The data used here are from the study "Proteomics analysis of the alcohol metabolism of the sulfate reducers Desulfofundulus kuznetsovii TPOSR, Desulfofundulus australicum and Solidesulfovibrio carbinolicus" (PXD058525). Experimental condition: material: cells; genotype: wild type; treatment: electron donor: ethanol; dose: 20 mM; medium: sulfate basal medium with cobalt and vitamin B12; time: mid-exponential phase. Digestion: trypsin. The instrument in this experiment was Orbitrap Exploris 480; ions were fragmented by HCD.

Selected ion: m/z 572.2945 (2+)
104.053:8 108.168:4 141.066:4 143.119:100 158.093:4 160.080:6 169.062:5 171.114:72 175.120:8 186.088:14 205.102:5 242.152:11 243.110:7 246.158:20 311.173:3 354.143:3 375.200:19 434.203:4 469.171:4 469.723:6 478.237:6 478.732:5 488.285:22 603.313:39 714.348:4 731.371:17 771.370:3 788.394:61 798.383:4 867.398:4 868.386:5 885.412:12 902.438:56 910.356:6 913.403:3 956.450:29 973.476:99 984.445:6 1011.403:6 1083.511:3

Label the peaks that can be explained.
y1 at 175.120, y2 at 246.158, y3 at 375.200, y4 at 488.285, y5 at 603.313, y6 at 731.371, y7 at 788.394, y8 at 902.438, y9 at 973.476, b2 at 171.114, b3 at 242.152, y1-NH3 at 158.093, y6-NH3 at 714.348, y7-NH3 at 771.370, y8-NH3 at 885.412, y9-NH3 at 956.450, y9-H2O^2 at 478.237, y9-NH3^2 at 478.732, a2 at 143.119, internal-AN at 186.088, internal-ANG at 243.110

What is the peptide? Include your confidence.
1. AVANGQDIEAR [99%]

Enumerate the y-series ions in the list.
y1, y2, y3, y4, y5, y6, y7, y8 and y9.

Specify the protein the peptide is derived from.
L-threonine dehydrogenase (C3Y92_00550, A0A4P6HFU0, Solidesulfovibrio carbinolicus), residues 234 to 244.